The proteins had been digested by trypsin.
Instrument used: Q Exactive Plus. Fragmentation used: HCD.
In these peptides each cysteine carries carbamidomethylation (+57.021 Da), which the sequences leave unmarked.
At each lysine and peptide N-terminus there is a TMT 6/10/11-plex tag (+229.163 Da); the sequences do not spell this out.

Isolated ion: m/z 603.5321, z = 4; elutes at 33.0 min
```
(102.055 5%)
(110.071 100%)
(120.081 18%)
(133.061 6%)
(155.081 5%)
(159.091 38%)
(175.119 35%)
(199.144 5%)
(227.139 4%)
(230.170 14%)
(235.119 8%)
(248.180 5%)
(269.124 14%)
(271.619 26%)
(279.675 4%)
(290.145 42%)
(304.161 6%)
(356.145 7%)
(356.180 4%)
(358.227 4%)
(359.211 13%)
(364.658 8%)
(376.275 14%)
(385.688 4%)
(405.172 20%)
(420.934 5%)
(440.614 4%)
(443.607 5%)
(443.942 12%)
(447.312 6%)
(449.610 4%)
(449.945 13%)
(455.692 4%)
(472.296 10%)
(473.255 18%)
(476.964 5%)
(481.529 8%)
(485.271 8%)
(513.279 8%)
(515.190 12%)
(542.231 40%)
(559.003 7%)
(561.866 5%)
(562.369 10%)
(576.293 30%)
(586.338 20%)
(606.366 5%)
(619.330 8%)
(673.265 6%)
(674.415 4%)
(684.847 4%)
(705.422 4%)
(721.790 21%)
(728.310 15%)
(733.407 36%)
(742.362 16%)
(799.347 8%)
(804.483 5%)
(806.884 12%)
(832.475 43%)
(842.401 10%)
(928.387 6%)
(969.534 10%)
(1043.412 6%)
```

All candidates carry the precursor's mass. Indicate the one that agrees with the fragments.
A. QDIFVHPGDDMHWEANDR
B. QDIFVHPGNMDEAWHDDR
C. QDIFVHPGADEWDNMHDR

B.

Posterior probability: 99%
Peak assignments:
175.119: y1
290.145: y2
405.172: y3
542.231: y4
271.619: y4^2
728.310: y5
364.658: y5^2
799.347: y6
928.387: y7
1043.412: y8
673.265: y11^2
721.790: y12^2
481.529: y12^3
358.227: b1
473.255: b2
586.338: b3
733.407: b4
832.475: b5
969.534: b6
485.271: b6^2
619.330: b9^2
684.847: b10^2
742.362: b11^2
806.884: b12^2
842.401: b13^2
356.145: y5-NH3^2
455.692: y7-H2O^2
804.483: a5
155.081: int PG
235.119: int HP
269.124: int PGN
515.190: int PGNMD
102.055: imm(E)
110.071: imm(H)
120.081: imm(F)
159.091: imm(W)
230.170: cleaved tag